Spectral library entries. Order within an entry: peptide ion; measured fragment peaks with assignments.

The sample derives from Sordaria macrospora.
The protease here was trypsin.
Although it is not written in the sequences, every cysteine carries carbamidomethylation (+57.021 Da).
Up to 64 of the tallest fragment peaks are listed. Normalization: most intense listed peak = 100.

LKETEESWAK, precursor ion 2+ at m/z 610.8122
86.096 = 10 (imm(L/I))
101.108 = 2 (imm(K))
102.055 = 3 (imm(E))
110.072 = 5
129.102 = 100 (y1-H2O)
130.065 = 1
130.087 = 4 (y1-NH3)
143.118 = 3
147.112 = 11 (y1)
159.092 = 2 (imm(W))
175.120 = 1
195.113 = 2
197.165 = 3
218.150 = 6 (y2)
225.160 = 3 (b2-NH3)
240.134 = 4
242.187 = 16 (b2)
244.165 = 8
267.108 = 1
286.138 = 5
295.033 = 3
301.800 = 5
353.218 = 1 (b3-H2O)
371.229 = 11 (b3)
387.191 = 1
404.230 = 5 (y3)
451.303 = 3
491.261 = 8 (y4)
515.224 = 4
515.723 = 6
545.756 = 2 (y9-NH3++)
554.270 = 27 (y9++)
558.208 = 2
558.769 = 1
578.281 = 1
578.796 = 10
614.760 = 2
615.250 = 1
620.302 = 6 (y5)
703.408 = 4
704.282 = 1
707.418 = 1
723.327 = 1
726.271 = 1
731.345 = 3
745.345 = 4
749.344 = 7 (y6)
766.316 = 2
780.340 = 1
794.343 = 1
815.319 = 2
832.380 = 1 (y7-H2O)
850.394 = 30 (y7)
943.419 = 1
961.428 = 16 (y8-H2O)
979.434 = 79 (y8)
1030.467 = 1
1074.501 = 1 (b9)
1089.502 = 8
1107.527 = 2 (y9)
1202.606 = 9
Reliability: high, 99%

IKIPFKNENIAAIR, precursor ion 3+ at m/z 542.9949
120.081 = 12 (imm(F))
129.102 = 100
130.086 = 2
136.075 = 5
147.112 = 4
155.117 = 3
157.134 = 3
159.113 = 9
175.119 = 13 (y1)
183.149 = 4 (internal-IP-CO)
187.108 = 2
197.165 = 5
201.123 = 3
211.143 = 4 (internal-IP)
217.133 = 16 (internal-PF-CO)
219.116 = 11
224.175 = 3 (b2-H2O)
235.119 = 4
242.186 = 30 (b2)
244.165 = 3
245.128 = 12 (internal-PF)
247.110 = 3
252.171 = 3
270.180 = 26
276.170 = 6 (internal-FK)
288.203 = 3 (y2)
299.172 = 2 (internal-NIA)
337.258 = 7 (b3-H2O)
351.189 = 4
355.270 = 24 (b3)
359.240 = 7 (y3)
373.223 = 7 (internal-PFK)
400.716 = 2
430.277 = 21 (y4)
487.265 = 3 (internal-PFKN)
506.286 = 3 (y9-NH3++)
573.336 = 4
616.304 = 3 (internal-PFKNE)
628.350 = 8
636.855 = 55 (y11++)
647.305 = 3
657.405 = 16 (y6)
660.366 = 6
675.405 = 5
684.884 = 4 (y12-NH3++)
693.399 = 16 (y12++)
714.359 = 4
730.348 = 5 (internal-PFKNEN)
786.440 = 19 (y7)
800.424 = 11
830.476 = 4
838.467 = 15
843.436 = 6
883.467 = 4 (y8-NH3)
898.397 = 3
900.488 = 65 (y8)
947.521 = 2
1011.553 = 3 (y9-NH3)
1020.566 = 2
1028.583 = 56 (y9)
1175.650 = 31 (y10)
1185.631 = 7
1186.615 = 3
1272.688 = 4
Reliability: high, 99%

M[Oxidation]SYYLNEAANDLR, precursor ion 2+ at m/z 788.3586
110.070 = 4
120.081 = 5
129.102 = 4
136.075 = 45 (imm(Y))
143.081 = 4 (internal-AA)
165.054 = 6
171.076 = 4 (b2-CH4SO)
175.119 = 13 (y1)
182.081 = 9
196.804 = 4
207.079 = 12 (a2)
217.064 = 4 (b2-H2O)
235.074 = 59 (b2)
249.159 = 3
251.103 = 2 (internal-SY)
276.098 = 4
288.202 = 57 (y2)
299.139 = 8 (internal-YY-CO)
301.831 = 3
306.109 = 3
316.129 = 6
327.133 = 7 (internal-YY)
334.139 = 14 (b3-CH4SO)
350.116 = 3
352.132 = 4
370.142 = 8 (a3)
380.125 = 12 (b3-H2O)
396.154 = 7 (internal-SYY-H2O)
398.137 = 67 (b3)
403.229 = 4 (y3)
414.166 = 5 (internal-SYY)
424.147 = 2
466.194 = 3
473.202 = 3
497.204 = 4 (b4-CH4SO)
509.236 = 3
517.272 = 11 (y4)
533.203 = 9 (a4)
543.191 = 2 (b4-H2O)
561.200 = 10 (b4)
588.308 = 21 (y5)
656.272 = 3 (b5-H2O)
659.347 = 40 (y6)
744.307 = 7
770.379 = 7 (y7-H2O)
829.398 = 16
857.393 = 23
885.398 = 9 (y8-NH3)
902.430 = 99 (y8)
913.395 = 3
988.490 = 4
997.513 = 2 (y9-H2O)
998.507 = 6
1015.515 = 100 (y9)
1026.484 = 3
1032.950 = 8
1039.435 = 3
1160.582 = 4
1161.561 = 6 (y10-NH3)
1178.578 = 95 (y10)
1324.601 = 4
1329.584 = 4
1341.639 = 31 (y11)
1428.674 = 9 (y12)
Reliability: high, 99%

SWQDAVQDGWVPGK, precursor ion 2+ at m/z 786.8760
120.081 = 2
129.102 = 6 (y1-H2O)
132.081 = 2
136.076 = 10
143.118 = 2 (internal-AV-CO)
147.113 = 11 (y1)
155.082 = 2 (internal-PG)
159.092 = 5 (imm(W))
169.097 = 4
171.113 = 4 (internal-AV)
180.102 = 2
186.123 = 3 (y2-H2O)
187.087 = 5
204.134 = 10 (y2)
206.081 = 4
240.134 = 8
244.092 = 5 (internal-QD)
246.124 = 16 (a2)
274.119 = 16 (b2)
283.177 = 5 (y3-H2O)
301.187 = 100 (y3)
315.130 = 2 (internal-QDA)
328.162 = 4
368.192 = 2
400.255 = 6 (y4)
402.179 = 2 (b3)
430.229 = 2
439.230 = 2
442.167 = 2
470.167 = 7
569.239 = 2
570.229 = 4 (b5-H2O)
573.265 = 5
581.306 = 3
586.258 = 5
588.246 = 5 (b5)
589.239 = 2
612.348 = 17
619.272 = 2
641.318 = 2 (y12-H2O++)
643.354 = 2 (y6)
676.347 = 14
677.339 = 3
685.323 = 2
690.413 = 3
758.379 = 10 (y7)
826.435 = 5
869.407 = 8 (y8-NH3)
872.395 = 3
886.435 = 3 (y8)
927.476 = 2
965.524 = 2
966.506 = 2
967.492 = 3 (y9-H2O)
985.507 = 3 (y9)
986.506 = 8
1056.556 = 2 (y10)
1090.545 = 3
1172.561 = 6
1283.606 = 2
1300.634 = 3
1328.637 = 2
1330.685 = 2
1613.444 = 2
Reliability: high, 99%